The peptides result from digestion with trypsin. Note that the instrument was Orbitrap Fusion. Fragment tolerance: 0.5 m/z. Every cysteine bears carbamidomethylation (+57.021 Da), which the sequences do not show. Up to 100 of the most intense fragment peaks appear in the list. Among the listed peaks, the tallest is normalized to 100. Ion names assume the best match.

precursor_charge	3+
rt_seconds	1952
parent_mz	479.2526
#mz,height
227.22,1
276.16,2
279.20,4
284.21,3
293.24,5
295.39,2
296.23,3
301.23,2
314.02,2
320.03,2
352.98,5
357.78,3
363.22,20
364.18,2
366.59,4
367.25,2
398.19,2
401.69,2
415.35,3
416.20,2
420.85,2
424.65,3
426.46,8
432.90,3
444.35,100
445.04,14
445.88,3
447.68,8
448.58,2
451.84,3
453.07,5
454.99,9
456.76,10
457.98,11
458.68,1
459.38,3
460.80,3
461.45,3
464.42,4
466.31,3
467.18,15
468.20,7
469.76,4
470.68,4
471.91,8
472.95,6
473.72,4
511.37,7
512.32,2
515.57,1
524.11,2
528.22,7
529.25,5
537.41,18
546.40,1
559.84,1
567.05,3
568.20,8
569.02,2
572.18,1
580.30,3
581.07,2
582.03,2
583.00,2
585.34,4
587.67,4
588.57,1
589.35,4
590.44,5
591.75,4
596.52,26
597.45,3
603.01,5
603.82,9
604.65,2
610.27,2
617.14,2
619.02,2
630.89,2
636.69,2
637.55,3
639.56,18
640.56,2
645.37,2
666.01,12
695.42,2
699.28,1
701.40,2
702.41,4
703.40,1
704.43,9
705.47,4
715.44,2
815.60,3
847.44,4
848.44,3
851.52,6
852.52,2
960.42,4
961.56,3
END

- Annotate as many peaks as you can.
  363.22	y3
639.56	y12(2+)
537.41	b11(2+)
704.43	y6
603.82	y11(2+)
454.99	y8(2+)
568.20	y10(2+)
851.52	y7
589.35	y5
585.34	b7
847.44	b9
960.42	b10
705.47	y6 13C
848.44	b9 13C
961.56	b10 13C
301.23	b4
276.16	y2
852.52	y7 13C
364.18	y3 13C

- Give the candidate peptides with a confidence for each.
  GTAANLGFDLLSEK, 99%